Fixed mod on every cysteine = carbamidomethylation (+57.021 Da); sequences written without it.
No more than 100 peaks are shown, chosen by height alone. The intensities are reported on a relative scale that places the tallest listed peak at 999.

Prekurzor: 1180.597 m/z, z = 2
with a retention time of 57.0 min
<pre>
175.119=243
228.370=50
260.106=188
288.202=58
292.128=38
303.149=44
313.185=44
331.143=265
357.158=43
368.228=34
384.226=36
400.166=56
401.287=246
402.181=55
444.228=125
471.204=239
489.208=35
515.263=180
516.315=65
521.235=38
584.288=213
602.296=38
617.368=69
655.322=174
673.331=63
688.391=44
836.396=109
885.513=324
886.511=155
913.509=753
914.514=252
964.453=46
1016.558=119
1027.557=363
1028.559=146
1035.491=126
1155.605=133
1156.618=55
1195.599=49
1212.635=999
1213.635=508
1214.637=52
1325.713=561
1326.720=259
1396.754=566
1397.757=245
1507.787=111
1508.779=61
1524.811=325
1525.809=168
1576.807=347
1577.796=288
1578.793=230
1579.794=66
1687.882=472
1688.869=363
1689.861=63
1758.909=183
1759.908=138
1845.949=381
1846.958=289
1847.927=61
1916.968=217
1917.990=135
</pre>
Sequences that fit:
* GAMALASAYQAIGQNPQATDLIR [0.90]
Mods: none
Formula: C101H166N30O33S
Monoisotopic mass: 2359.1954 Da
Matched intensity: 77%
Cleavages seen: 17 of 22
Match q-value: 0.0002
Taxon: Caulobacter vibrioides
Precursor neutral mass: 2359.179 Da
Peptide ends: one end was not made by the enzyme
Residues whose order the peaks leave open: G1-M3, P16-T19
Peak labels:
mz,ion
175.119,y1
288.202,y2
401.287,y3
516.315,y4
913.509,y8
1027.557,y9
1155.605,y10
1212.635,y11
1325.713,y12
1396.754,y13
1524.811,y14
1687.882,y15
1758.909,y16
1845.949,y17
1916.968,y18
260.106,b3
331.143,b4
444.228,b5
515.263,b6
602.296,b7
673.331,b8
836.396,b9
964.453,b10
1035.491,b11
1195.599,y11-NH3
1507.787,y14-NH3
584.288,b7-H2O
655.322,b8-H2O
303.149,a4
292.128,int. YQ
313.185,int. QAI
914.514,y8 13C
1028.559,y9 13C
1156.618,y10 13C
1213.635,y11 13C
1214.637,y11 13C2
1326.720,y12 13C
1397.757,y13 13C
1508.779,y14-NH3 13C
1525.809,y14 13C
1759.908,y16 13C
1846.958,y17 13C

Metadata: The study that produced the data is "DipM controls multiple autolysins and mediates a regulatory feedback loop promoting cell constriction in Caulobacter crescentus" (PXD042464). Source species: Caulobacter vibrioides. Sample conditions: strain: NA1000 derivative; material: cells; extract: anti-FLAG co-immunoprecipitation after formaldehyde crosslinking. Peptides were generated by digestion with trypsin. Acquisition: HCD on Q Exactive Plus.